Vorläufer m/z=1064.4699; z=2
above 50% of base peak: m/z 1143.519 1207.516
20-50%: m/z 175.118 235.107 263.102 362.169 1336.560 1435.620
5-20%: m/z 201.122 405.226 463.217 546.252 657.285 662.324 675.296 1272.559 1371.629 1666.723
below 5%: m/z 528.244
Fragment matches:
175.118 → y1 +R
405.226 → y3 +VM
662.324 → y6 +AAD
1207.516 → y10
1336.560 → y11 +E
1435.620 → y12 +V
263.102 → b2 +DF
362.169 → b3 +V
463.217 → b4 +T
1143.519 → y10-CH4SO
1272.559 → y11-CH4SO
1371.629 → y12-CH4SO
546.252 → b5-H2O
675.296 → b6-H2O
235.107 → a2
201.122 → internal VT
Proposed sequence: DFVTTEVEPM[+15.9949]WDAADVMR
Confidence: very high, 98%
Modified residues: oxidation on M10 | Elemental formula: C92H138N22O32S2 | Theoretical neutral mass: 2126.9289 Da | Mass error: -1.7 ppm | Cleavages seen: 9 of 17 | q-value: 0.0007 | Precursor neutral mass: 2126.925 Da | Order taken from the database: D1-F2, T5-E6, P9-D12, A13-D15, V16-M17

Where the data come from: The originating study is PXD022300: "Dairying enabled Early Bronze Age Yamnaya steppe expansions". Sample conditions: organism: Homo sapiens; material: dental calculus (ancient). Digest: trypsin. Mass spectrometer used: Q Exactive HF.